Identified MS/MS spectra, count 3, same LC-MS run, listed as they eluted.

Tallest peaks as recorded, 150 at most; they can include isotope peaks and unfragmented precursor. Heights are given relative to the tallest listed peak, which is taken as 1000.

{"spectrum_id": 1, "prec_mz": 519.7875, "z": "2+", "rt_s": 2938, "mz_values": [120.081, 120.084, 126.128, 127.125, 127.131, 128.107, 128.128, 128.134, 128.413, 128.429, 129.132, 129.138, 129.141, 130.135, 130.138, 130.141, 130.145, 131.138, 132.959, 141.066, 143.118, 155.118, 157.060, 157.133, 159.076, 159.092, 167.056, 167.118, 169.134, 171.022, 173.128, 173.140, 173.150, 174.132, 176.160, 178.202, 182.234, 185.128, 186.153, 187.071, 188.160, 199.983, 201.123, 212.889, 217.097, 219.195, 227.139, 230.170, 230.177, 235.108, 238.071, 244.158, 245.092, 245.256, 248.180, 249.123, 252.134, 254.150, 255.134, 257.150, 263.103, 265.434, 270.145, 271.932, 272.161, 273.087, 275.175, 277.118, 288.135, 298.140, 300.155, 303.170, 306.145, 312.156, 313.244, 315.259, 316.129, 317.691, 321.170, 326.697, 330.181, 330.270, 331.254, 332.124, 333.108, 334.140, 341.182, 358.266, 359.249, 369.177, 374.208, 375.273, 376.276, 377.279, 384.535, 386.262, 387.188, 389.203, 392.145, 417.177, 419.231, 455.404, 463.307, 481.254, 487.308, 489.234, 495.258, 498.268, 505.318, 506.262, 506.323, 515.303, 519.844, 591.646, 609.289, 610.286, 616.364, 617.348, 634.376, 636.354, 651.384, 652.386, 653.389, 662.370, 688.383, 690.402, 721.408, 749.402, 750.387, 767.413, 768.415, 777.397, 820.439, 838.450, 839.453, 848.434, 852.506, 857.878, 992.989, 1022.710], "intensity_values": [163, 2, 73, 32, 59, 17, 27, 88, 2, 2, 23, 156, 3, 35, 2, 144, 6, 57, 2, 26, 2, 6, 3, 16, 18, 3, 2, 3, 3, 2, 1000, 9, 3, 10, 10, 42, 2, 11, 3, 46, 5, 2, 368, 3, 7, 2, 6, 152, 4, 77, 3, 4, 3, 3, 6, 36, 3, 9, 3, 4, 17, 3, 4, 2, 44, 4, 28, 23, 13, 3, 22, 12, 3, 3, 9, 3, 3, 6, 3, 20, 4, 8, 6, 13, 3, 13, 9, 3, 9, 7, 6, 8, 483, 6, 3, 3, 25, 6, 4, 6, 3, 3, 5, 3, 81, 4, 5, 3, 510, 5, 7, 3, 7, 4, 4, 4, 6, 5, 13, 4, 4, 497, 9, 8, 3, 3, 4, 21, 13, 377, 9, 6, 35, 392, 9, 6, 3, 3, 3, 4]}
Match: SLADFEK[TMT6plex]
Match probability: 99%
Could also be: none in contention
Elemental formula: C44[13C]4H76N9[15N]O15; Taxon: Mus musculus
Ion assignments:
173.128	a2
505.318	y2
652.386	y3
376.276	y1
838.450	y5
767.413	y4
201.123	b2
120.081	imm(F)
129.138	reporter ion
230.170	intact tag
130.141	reporter ion
128.134	reporter ion
487.308	y2-18
235.108	int(DF-28)
126.128	reporter ion
127.131	reporter ion
131.138	reporter ion
187.071	int(AD)
272.161	b3
249.123	int(FE-28)
820.439	y5-18
130.135	reporter ion
127.125	reporter ion
128.128	reporter ion
387.188	b4
277.118	int(FE)
129.132	reporter ion
300.155	int(LAD)
749.402	y4-18
159.076	int(AD-28)
263.103	int(DF)
157.133	int(LA-28)
334.140	int(ADF)
750.387	y4-17
634.376	y3-18
185.128	int(LA)
174.132	a2 isotope
653.389	y3 isotope
359.249	y1-17
839.453	y5 isotope
254.150	b3-18
768.415	y4 isotope
369.177	b4-18
506.323	y2 isotope
130.145	reporter ion
377.279	y1 isotope
392.145	int(DFE)
358.266	y1-18
129.141	reporter ion
130.138	reporter ion

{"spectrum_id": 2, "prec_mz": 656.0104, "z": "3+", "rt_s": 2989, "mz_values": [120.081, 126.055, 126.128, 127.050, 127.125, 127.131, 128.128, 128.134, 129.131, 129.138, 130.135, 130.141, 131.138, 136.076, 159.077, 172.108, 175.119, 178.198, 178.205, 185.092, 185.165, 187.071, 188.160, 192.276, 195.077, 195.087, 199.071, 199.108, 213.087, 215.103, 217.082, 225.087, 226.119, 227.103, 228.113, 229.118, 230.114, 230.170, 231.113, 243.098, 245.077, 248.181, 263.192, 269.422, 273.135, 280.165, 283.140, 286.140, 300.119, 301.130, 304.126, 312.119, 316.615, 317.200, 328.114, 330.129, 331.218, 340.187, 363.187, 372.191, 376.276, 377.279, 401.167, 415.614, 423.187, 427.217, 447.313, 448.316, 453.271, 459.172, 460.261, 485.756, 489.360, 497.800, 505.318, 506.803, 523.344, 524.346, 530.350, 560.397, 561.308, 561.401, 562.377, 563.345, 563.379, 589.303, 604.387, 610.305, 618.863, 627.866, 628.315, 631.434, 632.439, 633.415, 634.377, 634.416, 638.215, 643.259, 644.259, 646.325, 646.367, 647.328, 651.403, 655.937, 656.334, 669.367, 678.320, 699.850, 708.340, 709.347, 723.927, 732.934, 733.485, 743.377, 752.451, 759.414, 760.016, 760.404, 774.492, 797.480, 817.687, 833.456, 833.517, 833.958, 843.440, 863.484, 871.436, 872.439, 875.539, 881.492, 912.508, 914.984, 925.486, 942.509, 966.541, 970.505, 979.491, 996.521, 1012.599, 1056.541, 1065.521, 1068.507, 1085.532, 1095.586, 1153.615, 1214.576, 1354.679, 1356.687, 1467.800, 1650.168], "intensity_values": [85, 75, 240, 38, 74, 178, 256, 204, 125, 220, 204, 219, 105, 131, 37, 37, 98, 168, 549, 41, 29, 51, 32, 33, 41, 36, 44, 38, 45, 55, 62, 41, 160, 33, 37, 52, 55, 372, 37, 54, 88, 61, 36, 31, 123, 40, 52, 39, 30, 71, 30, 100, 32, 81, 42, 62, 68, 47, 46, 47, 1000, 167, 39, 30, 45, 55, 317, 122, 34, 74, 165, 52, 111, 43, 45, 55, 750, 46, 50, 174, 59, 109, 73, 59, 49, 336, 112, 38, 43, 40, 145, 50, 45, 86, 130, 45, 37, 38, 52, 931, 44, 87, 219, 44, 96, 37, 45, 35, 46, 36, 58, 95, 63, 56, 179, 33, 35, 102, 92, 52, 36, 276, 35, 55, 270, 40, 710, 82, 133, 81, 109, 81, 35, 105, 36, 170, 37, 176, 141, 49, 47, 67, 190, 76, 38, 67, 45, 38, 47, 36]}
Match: [TMT6plex]-TEQ[Deamidated]GPQVDETQFK[TMT6plex]
Match probability: 99%
Could also be: none in contention
Elemental formula: C80[13C]8H138N18[15N]2O30; Taxon: Mus musculus
Ion assignments:
376.276	y1
646.325	b4
523.344	y2
871.436	b6
230.170	intact tag
589.303	b3
843.440	a6
128.128	reporter ion
126.128	reporter ion
129.138	reporter ion
651.403	y3
130.141	reporter ion
128.134	reporter ion
130.135	reporter ion
1085.532	b8
752.451	y4
127.131	reporter ion
996.521	y6
970.505	b7
377.279	y1 isotope
460.261	b2
226.119	int(PQ)
628.315	b4-18
634.377	y3-17
129.131	reporter ion
942.509	a7
131.138	reporter ion
245.077	int(DE)
647.328	b4 isotope
120.081	imm(F)
872.439	b6 isotope
881.492	y5
1095.586	y7
127.125	reporter ion
331.218	b1
1214.576	b9
1068.507	b8-17
217.082	int(DE-28)
561.308	a3
743.377	b5
215.103	int(VD)
230.114	int(TQ)
283.140	int(GPQ)
187.071	int(Q[Deamidated]G)
524.346	y2 isotope
863.484	y5-18
159.077	int(Q[Deamidated]G-28)
979.491	y6-17

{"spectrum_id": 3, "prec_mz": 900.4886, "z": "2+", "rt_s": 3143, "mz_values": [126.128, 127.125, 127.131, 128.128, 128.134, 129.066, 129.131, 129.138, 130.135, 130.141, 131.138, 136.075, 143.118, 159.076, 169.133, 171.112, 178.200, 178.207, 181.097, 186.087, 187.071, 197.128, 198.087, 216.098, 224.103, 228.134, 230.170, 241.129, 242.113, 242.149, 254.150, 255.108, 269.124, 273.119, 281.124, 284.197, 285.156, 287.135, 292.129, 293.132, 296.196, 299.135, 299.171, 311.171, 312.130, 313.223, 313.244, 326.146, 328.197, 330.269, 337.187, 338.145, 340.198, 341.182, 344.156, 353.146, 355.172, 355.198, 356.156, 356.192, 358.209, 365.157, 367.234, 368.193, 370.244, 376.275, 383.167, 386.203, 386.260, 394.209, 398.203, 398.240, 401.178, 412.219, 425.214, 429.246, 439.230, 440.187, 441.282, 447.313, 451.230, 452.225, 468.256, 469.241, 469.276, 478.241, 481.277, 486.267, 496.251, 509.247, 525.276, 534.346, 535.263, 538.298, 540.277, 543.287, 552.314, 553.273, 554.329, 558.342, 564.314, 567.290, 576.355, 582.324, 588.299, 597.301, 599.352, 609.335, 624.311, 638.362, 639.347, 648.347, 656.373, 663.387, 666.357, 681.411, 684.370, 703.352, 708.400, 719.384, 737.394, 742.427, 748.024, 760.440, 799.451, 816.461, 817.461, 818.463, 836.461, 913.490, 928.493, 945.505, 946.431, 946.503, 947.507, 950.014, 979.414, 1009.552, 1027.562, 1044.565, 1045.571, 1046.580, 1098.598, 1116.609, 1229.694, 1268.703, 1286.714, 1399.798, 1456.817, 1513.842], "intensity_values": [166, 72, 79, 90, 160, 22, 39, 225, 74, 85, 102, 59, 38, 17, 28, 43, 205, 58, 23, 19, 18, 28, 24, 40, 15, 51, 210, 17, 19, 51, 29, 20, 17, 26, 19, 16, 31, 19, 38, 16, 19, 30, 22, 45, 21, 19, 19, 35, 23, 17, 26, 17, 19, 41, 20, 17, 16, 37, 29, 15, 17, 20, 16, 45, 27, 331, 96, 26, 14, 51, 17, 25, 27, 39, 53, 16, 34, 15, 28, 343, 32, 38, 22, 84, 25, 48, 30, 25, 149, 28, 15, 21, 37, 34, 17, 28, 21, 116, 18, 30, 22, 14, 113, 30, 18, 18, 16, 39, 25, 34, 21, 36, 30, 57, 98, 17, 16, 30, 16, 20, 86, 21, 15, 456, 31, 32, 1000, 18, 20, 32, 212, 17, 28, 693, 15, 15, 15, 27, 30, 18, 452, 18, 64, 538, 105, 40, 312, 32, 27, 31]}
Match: GAGTGGLGLAVEGPSEAK[TMT6plex]
Match probability: 99%
Could also be: none in contention
Elemental formula: C74[13C]4H131N20[15N]O27; Taxon: Mus musculus
Ion assignments:
817.461	y6
946.503	y7
1116.609	y9
760.440	y5
1045.571	y8
447.313	y2
376.275	y1
1286.714	y11
129.138	reporter ion
928.493	y7-18
230.170	intact tag
126.128	reporter ion
128.134	reporter ion
496.251	b7-18
553.273	b8-18
576.355	y3
1229.694	y10
131.138	reporter ion
666.357	b9-18
383.167	b6-18
128.128	reporter ion
737.394	b10-18
130.141	reporter ion
127.131	reporter ion
130.135	reporter ion
127.125	reporter ion
1098.598	y9-18
663.387	y4
228.134	int(GGL)
242.149	int(GLA)
171.112	int(GL)
1268.703	y11-18
216.098	int(GTG)
129.131	reporter ion
143.118	int(GL-28)
326.146	b5-18
1399.798	y12
285.156	int(GGLG)
799.451	y6-18
1513.842	y14
1027.562	y8-18
558.342	y3-18
656.373	a9
1456.817	y13
401.178	b6
273.119	int(GTGG)
198.087	int(GTG-18)
129.066	int(AG)
742.427	y5-18
836.461	y16^2
344.156	b5
186.087	b3
242.113	int(GPS)
287.135	b4
818.463	y6 isotope
1046.580	y8 isotope
187.071	int(EG)
269.124	b4-18
159.076	int(GT)
684.370	b9
284.197	int(LGL)
947.507	y7 isotope
224.103	int(GPS-18)

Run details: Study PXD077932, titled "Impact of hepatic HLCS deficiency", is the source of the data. Source organism: Mus musculus. Recorded for this sample: run type: fraction series; material: liver; genotype: Hlcs floxed; time: 24 h fasted; tmt mix: eGFP-injected control and iCre-injected Hlcs liver knockout; fraction: 23. enzyme=trypsin. The fragmentation method was HCD, and the measurements were made on Orbitrap Fusion Lumos.